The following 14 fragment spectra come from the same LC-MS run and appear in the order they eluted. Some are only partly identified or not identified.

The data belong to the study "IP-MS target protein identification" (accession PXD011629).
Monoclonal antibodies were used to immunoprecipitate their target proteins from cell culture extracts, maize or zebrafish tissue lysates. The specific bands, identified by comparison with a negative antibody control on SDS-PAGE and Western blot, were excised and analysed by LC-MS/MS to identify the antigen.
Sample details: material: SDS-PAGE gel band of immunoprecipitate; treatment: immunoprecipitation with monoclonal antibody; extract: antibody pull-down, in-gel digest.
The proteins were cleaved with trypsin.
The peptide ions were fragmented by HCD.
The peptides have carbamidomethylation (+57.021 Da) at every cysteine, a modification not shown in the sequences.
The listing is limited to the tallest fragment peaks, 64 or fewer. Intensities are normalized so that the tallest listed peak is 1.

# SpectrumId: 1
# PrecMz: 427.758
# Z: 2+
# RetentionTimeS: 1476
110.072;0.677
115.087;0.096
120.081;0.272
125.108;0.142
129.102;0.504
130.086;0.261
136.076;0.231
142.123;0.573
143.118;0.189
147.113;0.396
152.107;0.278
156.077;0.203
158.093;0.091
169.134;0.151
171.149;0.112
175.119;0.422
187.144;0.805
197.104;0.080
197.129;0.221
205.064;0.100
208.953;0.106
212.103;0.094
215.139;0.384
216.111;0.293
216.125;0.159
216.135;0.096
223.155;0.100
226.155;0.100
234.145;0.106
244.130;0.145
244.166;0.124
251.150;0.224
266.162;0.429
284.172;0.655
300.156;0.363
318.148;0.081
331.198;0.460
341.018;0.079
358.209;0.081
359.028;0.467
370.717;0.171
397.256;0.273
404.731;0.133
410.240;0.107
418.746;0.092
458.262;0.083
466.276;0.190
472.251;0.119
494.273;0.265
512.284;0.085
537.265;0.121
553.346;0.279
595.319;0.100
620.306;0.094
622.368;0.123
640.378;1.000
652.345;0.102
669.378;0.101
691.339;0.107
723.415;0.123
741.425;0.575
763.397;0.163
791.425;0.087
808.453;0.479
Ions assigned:
ion	m/z
immonium H	110.07
y1-H2O	129.10
y1-NH3	130.09
y1	147.11
a2	187.14
b2-H2O	197.13
b2	215.14
internal SGV	244.13
y2-H2O	266.16
y2	284.17
y3	397.26
b5	458.26
y5	553.35
y6-H2O	622.37
y6	640.38
y7-H2O	723.42
y7	741.43
Leading candidate: LTSGVLHK
Conf.: 0.99
Alternatives: none
Explained intensity: 45%
Protein: Transcriptional-regulating factor 1 (TRERF1, Q96PN7)
Protein positions: 135-142
Measured neutral mass: 853.501 Da
Residues whose order the peaks leave open: G4-V5

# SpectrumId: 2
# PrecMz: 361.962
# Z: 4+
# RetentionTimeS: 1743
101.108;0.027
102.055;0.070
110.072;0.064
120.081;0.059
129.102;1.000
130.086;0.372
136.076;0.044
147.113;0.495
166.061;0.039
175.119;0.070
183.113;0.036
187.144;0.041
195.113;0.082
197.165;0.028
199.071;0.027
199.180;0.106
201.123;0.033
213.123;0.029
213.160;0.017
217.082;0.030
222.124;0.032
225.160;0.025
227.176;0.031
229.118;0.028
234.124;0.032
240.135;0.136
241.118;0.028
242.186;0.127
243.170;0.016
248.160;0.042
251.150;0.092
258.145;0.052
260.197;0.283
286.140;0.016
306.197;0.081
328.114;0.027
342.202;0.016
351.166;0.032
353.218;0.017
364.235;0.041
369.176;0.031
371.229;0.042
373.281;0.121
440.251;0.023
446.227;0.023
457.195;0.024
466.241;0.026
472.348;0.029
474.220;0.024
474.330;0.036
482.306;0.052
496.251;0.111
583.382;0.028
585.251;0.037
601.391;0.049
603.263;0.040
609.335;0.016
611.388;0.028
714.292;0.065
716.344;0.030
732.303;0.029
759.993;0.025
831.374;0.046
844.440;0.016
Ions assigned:
ion	m/z
immonium K	101.11
immonium E	102.06
y1-H2O	129.10
y1-NH3	130.09
y1	147.11
y3++	187.14
b2-NH3	225.16
b2	242.19
y2-NH3	243.17
y2	260.20
internal EVL	342.20
b3-H2O	353.22
b3	371.23
y3	373.28
b4-H2O	440.25
y4	472.35
internal KESE	474.22
y5-H2O	583.38
y5	601.39
b6	716.34
b7	844.44
Leading candidate: LKESEEKEVLLK
Conf.: 0.99
Alternatives: none
Explained intensity: 60%
Protein: Serine/threonine-protein phosphatase 4 regulatory subunit 3A (PPP4R3A, Q6IN85)
Protein positions: 722-733
Measured neutral mass: 1443.819 Da
Residues whose order the peaks leave open: L1-K2, S4-E6

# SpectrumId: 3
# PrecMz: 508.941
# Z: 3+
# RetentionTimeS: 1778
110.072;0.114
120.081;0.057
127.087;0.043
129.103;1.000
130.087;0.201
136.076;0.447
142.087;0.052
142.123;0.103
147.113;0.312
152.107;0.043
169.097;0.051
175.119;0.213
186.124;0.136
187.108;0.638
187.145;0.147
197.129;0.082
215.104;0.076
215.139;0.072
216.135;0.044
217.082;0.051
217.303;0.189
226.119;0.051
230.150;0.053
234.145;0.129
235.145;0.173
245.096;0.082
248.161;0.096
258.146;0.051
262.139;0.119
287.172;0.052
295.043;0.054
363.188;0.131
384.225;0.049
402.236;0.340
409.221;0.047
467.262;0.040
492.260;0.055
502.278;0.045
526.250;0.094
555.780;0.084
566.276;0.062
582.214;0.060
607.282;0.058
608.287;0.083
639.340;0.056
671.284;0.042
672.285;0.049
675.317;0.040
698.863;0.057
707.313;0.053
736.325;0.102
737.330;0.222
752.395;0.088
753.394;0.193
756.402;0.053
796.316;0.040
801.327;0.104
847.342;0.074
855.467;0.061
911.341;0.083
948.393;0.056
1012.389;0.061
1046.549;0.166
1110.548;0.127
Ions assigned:
ion	m/z
y1-H2O	129.10
y1-NH3	130.09
immonium Y	136.08
y1	147.11
b2	230.15
y2	262.14
b3	287.17
y3	363.19
internal TGKP	384.23
y4	526.25
y9++	555.78
y5	639.34
y12++	698.86
y9-CH4SO	1046.55
y9	1110.55
Leading candidate: KTGKPM[Oxidation]INLYTDK
Conf.: 0.99
Alternatives: none
Explained intensity: 38%
Protein: TATA-binding protein-associated factor 2N (TAF15, Q92804)
Protein positions: 265-277
Measured neutral mass: 1523.801 Da
Residues whose order the peaks leave open: P5-N8

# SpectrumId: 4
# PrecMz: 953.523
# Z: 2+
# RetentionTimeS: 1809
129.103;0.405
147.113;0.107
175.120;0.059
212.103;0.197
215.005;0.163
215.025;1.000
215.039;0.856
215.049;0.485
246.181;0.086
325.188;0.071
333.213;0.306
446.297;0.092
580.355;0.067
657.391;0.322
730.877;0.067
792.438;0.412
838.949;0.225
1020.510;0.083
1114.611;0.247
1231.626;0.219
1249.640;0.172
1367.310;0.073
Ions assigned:
ion	m/z
y1-H2O	129.10
y1	147.11
internal PN	212.10
y2	246.18
internal PNI	325.19
y3	333.21
y4	446.30
b5	580.36
y6	657.39
b14++	730.88
b7	792.44
y16++	838.95
y11	1114.61
Leading candidate: TKPPRPDSPATTPNISVK
Conf.: 0.90
Alternatives: none
Explained intensity: 46%
Protein: ETS-related transcription factor Elf-1 (ELF1, P32519)
Protein positions: 180-197
Measured neutral mass: 1905.031 Da
Residues whose order the peaks leave open: T1-K2, P3-R5, P6-D7, S8-T12, P13-N14

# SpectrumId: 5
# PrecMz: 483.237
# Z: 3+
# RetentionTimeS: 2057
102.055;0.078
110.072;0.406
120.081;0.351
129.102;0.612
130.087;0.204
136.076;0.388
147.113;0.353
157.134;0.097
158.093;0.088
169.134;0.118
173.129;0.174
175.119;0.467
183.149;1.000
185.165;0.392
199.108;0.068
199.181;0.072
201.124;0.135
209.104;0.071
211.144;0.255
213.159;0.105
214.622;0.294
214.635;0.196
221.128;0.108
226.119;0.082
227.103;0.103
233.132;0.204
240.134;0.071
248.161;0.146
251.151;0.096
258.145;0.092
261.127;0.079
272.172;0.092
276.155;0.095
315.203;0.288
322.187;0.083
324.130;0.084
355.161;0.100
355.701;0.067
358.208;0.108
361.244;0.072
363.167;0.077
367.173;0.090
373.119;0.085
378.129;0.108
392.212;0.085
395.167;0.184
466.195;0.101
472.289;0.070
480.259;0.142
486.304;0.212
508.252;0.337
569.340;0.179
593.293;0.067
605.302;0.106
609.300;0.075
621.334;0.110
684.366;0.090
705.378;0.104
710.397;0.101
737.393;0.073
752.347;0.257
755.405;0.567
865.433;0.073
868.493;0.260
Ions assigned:
ion	m/z
a1	102.06
immonium H	110.07
immonium F	120.08
y1-NH3	158.09
y1	175.12
y2	272.17
y6++	355.70
b3-H2O	373.12
y4	486.30
y6	710.40
Leading candidate: ENM[Oxidation]VTFSHTLPR
Conf.: 0.65
Alternatives: none
Measured neutral mass: 1446.689 Da

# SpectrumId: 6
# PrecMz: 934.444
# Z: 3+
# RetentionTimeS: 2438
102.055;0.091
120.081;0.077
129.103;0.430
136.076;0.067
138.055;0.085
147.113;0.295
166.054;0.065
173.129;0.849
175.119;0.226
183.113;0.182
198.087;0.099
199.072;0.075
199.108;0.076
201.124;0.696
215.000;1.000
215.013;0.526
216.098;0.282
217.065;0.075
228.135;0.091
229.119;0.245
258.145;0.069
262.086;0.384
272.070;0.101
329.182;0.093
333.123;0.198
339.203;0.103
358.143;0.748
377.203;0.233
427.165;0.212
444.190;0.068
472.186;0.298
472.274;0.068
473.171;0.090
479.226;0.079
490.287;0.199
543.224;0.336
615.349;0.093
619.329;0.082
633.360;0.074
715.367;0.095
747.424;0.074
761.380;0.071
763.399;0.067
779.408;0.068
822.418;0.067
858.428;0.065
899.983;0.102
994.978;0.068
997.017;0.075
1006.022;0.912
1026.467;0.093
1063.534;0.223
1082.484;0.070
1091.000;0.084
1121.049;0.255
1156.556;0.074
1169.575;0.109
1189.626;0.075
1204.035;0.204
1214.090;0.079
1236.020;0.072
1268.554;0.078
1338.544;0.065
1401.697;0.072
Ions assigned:
ion	m/z
a1	102.06
y1-H2O	129.10
y1	147.11
a2	201.12
b2	229.12
y2-H2O	258.15
internal M[Oxidation]N	262.09
internal M[Oxidation]NA	333.12
b3-H2O	358.14
y3	377.20
b4-H2O	472.19
y4-H2O	472.27
b4-NH3	473.17
y4	490.29
b5-H2O	543.22
y5	619.33
y6	747.42
y13++	779.41
y15++	899.98
y17-H2O++	997.02
y17++	1006.02
y18++	1063.53
y19++	1121.05
y20++	1156.56
y10	1189.63
Leading candidate: EVM[Oxidation]NADDPDLQRPDEEAIKEITEK
Conf.: 0.99
Alternatives: none
Explained intensity: 51%
Protein: SNW domain-containing protein 1 (SNW1, Q13573)
Protein positions: 123-146
Measured neutral mass: 2800.310 Da
Residues whose order the peaks leave open: E1-V2, M3-N4, P8-D9, L10-Q11, R12-D14, E15-I18, T22-E23

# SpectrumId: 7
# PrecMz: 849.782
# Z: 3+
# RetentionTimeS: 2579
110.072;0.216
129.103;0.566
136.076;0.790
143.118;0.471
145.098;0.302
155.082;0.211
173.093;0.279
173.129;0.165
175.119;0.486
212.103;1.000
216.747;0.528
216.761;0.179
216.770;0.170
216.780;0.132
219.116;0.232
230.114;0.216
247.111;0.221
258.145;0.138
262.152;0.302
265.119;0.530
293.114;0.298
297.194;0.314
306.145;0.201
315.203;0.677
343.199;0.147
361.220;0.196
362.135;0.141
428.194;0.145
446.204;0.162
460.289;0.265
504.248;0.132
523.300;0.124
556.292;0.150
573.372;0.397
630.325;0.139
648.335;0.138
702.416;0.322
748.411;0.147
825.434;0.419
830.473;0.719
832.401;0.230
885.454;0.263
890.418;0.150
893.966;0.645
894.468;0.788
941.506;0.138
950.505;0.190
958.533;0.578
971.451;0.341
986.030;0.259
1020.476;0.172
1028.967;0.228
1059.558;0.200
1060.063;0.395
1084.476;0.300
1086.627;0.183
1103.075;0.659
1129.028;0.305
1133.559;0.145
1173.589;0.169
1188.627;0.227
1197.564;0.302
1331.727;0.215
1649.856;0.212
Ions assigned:
ion	m/z
immonium H	110.07
a2	145.10
b2-H2O	155.08
b2	173.09
y1	175.12
b3-H2O	212.10
b3	230.11
internal GIS	258.15
y2	262.15
internal SFA	306.15
a4	315.20
b4	343.20
y3	361.22
y4	460.29
y5	573.37
b7-H2O	630.33
b7	648.34
y6	702.42
y15++	825.43
y7	830.47
y16-NH3++	885.45
y16++	893.97
y16++ isotope	894.47
y8-NH3	941.51
y17++	950.51
y8	958.53
y18++	986.03
y19++	1059.56
y19++ isotope	1060.06
y9	1086.63
y20++	1103.08
y12	1331.73
y15	1649.86
Leading candidate: ATGISFAIHGNFSGTKQQEIVVSR
Conf.: 0.99
Alternatives: none
Explained intensity: 58%
Protein: Splicing factor 3B subunit 3 (SF3B3, Q15393)
Protein positions: 11-34
Measured neutral mass: 2546.324 Da
Residues whose order the peaks leave open: A1-T2, G10-F12, S13-T15

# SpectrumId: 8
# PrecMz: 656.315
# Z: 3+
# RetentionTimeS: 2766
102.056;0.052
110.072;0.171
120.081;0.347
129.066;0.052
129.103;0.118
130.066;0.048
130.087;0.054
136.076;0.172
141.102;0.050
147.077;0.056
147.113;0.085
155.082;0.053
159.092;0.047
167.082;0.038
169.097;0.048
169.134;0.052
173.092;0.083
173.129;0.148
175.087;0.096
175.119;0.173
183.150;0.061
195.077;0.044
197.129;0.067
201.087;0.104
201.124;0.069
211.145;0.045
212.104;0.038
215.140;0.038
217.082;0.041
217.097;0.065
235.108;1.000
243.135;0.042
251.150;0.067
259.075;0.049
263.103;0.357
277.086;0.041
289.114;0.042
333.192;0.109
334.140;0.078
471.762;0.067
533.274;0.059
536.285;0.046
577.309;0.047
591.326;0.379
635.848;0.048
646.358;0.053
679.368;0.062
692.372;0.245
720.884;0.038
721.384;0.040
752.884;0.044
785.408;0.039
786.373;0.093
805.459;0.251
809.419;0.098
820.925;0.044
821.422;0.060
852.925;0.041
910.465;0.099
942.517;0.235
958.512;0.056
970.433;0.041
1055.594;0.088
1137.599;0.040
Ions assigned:
ion	m/z
immonium E	102.06
immonium H	110.07
immonium F	120.08
internal TA-H2O	155.08
internal TA	173.09
y1	175.12
internal LT-H2O	197.13
internal AE	201.09
internal LT	215.14
a2	235.11
internal LH	251.15
internal EM[Oxidation]-H2O	259.08
b2	263.10
internal EM[Oxidation]	277.09
b3	334.14
y8++	471.76
y5	591.33
y11++	635.85
y12++	679.37
y6	692.37
y13-CH4SO++	720.88
y13-CH4SO++ isotope	721.38
y13++	752.88
y7	805.46
y15-CH4SO++	820.93
y15-CH4SO++ isotope	821.42
y15++	852.93
y8	942.52
y9	1055.59
Leading candidate: DFAEM[Oxidation]SSQLHLTPFTAR
Conf.: 0.99
Alternatives: none
Explained intensity: 65%
Protein: Apoptosis regulator Bcl-2 (BCL2, P10415)
Protein positions: 111-127
Measured neutral mass: 1965.923 Da
Residues whose order the peaks leave open: D1-F2, S7-Q8, P13-A16

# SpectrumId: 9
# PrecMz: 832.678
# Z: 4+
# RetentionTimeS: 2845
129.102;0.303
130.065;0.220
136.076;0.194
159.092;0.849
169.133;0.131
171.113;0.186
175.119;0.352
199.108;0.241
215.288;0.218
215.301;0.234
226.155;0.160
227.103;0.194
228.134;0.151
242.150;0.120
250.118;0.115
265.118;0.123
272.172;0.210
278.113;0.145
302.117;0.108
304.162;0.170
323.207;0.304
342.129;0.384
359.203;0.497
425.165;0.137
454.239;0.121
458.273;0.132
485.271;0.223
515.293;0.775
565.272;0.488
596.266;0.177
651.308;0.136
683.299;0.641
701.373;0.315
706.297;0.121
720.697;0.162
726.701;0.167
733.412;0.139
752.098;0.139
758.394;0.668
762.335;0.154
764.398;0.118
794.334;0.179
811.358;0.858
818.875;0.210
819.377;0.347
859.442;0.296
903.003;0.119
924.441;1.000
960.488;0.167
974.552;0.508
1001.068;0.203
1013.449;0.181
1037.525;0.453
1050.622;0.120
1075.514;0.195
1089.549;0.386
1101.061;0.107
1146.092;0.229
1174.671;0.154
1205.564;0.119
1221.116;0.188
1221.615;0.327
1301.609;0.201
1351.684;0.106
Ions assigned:
ion	m/z
immonium Y	136.08
a2	171.11
y1	175.12
b2	199.11
y2	304.16
internal PPK	323.21
b5	565.27
y4	596.27
y5	683.30
b21+++	726.70
b22+++	764.40
y6-NH3	794.33
y6	811.36
y7	924.44
y8	1037.53
b21++	1089.55
b22++	1146.09
y22++	1221.12
y22++ isotope	1221.62
y11	1351.68
Leading candidate: TPTHQPPKPGSPGRPACPLSNLLLQSYEER
Conf.: 0.90
Alternatives: none
Explained intensity: 40%
Protein: Coiled-coil domain-containing protein 97 (CCDC97, Q96F63)
Protein positions: 202-231
Measured neutral mass: 3326.683 Da
Residues whose order the peaks leave open: T1-P2, T3-Q5, P6-K8, P9-L19, S20-N21, Y27-E28
Likely interfering peptide: KQEVPHDGPM[Oxidation]CDLLWSDPEDTTGWGVSPR/4 at m/z 832.12, with y2 272.17, y3 359.20, y4 458.27, b4 485.27, y5 515.29, y6 701.37, y7 758.39, y8 859.44, y9 960.49, y10 1075.51, y12 1301.61

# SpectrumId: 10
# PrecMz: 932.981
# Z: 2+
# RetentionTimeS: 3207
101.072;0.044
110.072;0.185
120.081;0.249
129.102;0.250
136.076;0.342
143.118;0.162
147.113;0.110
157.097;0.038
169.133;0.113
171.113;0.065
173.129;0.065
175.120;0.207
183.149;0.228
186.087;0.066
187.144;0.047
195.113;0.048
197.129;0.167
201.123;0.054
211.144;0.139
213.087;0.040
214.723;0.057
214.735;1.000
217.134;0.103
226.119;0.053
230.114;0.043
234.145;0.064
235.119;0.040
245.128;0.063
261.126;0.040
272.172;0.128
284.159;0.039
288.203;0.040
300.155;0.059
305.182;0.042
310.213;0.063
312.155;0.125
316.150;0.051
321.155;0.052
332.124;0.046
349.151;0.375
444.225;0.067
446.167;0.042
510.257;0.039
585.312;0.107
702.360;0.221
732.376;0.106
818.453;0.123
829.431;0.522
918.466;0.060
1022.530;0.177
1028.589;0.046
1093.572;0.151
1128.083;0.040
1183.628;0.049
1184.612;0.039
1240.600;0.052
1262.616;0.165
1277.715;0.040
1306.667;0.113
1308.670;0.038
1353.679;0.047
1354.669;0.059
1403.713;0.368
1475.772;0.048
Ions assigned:
ion	m/z
immonium F	120.08
y1-H2O	129.10
y1	147.11
a2	173.13
b2	201.12
y2	234.15
y3	305.18
b3	316.15
y9	1022.53
y10	1093.57
y11	1240.60
y12	1353.68
Leading candidate: SIDPVLM[Oxidation]APTCVFLASK
Conf.: 0.90
Alternatives: none
Explained intensity: 17%
Measured neutral mass: 1863.947 Da
Residues whose order the peaks leave open: S1-I2, P4-V5, P9-L14

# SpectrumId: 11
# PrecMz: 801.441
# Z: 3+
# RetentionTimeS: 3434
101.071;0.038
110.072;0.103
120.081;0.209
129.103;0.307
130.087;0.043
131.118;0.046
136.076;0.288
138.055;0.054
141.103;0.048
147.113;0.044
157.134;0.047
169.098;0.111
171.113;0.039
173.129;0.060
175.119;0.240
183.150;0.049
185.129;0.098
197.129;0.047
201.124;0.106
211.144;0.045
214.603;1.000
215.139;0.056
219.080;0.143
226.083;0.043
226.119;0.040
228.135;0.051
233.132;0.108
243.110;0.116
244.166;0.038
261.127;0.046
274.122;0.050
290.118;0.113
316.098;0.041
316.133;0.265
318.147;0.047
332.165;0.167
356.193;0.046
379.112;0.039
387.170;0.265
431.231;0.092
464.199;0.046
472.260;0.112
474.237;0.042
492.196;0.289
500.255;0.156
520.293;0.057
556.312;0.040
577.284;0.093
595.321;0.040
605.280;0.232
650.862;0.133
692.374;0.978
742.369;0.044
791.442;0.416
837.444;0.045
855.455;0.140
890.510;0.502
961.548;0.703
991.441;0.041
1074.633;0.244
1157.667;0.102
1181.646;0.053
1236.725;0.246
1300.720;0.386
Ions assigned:
ion	m/z
immonium Y	136.08
y1	175.12
a2	215.14
internal AAM[Oxidation]	290.12
internal PGY	318.15
internal AM[Oxidation]I	332.17
internal M[Oxidation]IAV	431.23
b11++	520.29
y5	595.32
y6	692.37
b8	742.37
y7	791.44
b9-H2O	837.44
b9	855.46
y8	890.51
y9	961.55
y10	1074.63
y11-CH4SO	1157.67
b13	1181.65
Leading candidate: ELKDAGAGLLAAAM[Oxidation]IAVVPGYISR
Conf.: 0.90
Alternatives: none
Explained intensity: 44%
Measured neutral mass: 2401.301 Da
Residues whose order the peaks leave open: E1-G8, L10-A11, G20-S23

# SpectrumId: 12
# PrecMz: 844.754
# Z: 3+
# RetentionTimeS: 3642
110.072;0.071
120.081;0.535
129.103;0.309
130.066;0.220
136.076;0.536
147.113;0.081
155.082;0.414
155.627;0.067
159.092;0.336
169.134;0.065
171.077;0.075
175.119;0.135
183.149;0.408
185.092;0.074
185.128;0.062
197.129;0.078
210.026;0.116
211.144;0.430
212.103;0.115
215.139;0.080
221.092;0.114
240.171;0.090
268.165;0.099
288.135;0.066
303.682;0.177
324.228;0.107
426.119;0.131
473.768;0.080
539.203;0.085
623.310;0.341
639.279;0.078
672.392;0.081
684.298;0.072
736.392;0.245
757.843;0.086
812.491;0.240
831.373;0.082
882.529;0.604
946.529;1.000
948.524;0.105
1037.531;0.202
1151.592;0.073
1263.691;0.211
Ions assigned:
ion	m/z
immonium F	120.08
y1-H2O	129.10
immonium Y	136.08
y1	147.11
immonium W	159.09
b2	221.09
internal PGL	268.17
internal LPL	324.23
y8++	473.77
y5	623.31
y6-CH4SO	672.39
b6	684.30
y6	736.39
b7	831.37
y8-CH4SO	882.53
y8	946.53
Leading candidate: YGSYNVFWTSNPGLPLLTEM[Oxidation]VK
Conf.: 0.90
Alternatives: none
Explained intensity: 54%
Protein: Mannosyl-oligosaccharide glucosidase (MOGS, Q13724)
Protein positions: 257-278
Measured neutral mass: 2531.240 Da
Residues whose order the peaks leave open: Y1-G2, S3-V6, W8-L14, P15-L16, T18-V21

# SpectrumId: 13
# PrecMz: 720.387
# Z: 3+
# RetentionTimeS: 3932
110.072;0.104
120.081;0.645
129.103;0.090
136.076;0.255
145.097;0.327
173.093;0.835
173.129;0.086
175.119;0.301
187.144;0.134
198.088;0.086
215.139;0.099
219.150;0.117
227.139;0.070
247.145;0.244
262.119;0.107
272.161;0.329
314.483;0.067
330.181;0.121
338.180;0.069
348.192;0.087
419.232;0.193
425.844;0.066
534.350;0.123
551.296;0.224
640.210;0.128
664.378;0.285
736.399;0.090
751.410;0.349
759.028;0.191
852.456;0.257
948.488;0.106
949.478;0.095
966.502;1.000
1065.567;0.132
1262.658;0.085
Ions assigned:
ion	m/z
immonium F	120.08
immonium Y	136.08
a2	145.10
b2	173.09
y1	175.12
internal TI-CO	187.14
internal TI	215.14
internal VF-CO	219.15
internal VF	247.15
internal FN	262.12
b3	272.16
internal FVT-H2O	330.18
y2	338.18
internal FVT	348.19
b4	419.23
y4	551.30
y5	664.38
y6	751.41
y7	852.46
y8-H2O	948.49
y8-NH3	949.48
y8	966.50
y9	1065.57
y11-H2O	1262.66
Leading candidate: TAVFVTIFNTVNTSLNVYR
Conf.: 0.99
Alternatives: none
Explained intensity: 85%
Protein: Complex I assembly factor TIMMDC1, mitochondrial (TIMMDC1, Q9NPL8)
Protein positions: 142-160
Measured neutral mass: 2158.139 Da
Residues whose order the peaks leave open: T1-A2, V5-T10, N16-V17

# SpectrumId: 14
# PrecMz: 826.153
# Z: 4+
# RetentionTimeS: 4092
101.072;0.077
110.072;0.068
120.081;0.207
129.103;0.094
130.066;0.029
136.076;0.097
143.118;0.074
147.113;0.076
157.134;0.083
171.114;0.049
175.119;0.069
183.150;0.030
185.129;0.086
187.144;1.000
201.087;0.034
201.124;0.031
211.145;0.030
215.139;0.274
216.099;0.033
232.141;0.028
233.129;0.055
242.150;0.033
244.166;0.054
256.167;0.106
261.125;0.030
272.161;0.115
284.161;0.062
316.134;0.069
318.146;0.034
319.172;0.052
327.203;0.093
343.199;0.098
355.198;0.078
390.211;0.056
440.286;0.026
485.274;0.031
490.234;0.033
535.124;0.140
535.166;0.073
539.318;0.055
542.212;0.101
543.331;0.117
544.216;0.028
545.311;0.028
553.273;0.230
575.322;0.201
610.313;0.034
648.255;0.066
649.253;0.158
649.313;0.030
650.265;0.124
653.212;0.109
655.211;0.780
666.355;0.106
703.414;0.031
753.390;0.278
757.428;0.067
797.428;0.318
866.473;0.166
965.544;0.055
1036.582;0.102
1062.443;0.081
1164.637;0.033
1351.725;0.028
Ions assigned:
ion	m/z
immonium Q	101.07
immonium F	120.08
immonium Y	136.08
y1	175.12
internal ASG	216.10
y2	232.14
y3	319.17
internal TQI	343.20
y4	390.21
y5	553.27
y6	666.36
y7	753.39
y8	866.47
y9	965.54
y10	1036.58
y11	1164.64
Leading candidate: MTQIMFETFSCPAMYVSIQAVLSLYASGR
Conf.: 0.90
Alternatives: none
Explained intensity: 24%
Measured neutral mass: 3300.583 Da
Residues whose order the peaks leave open: M1-I18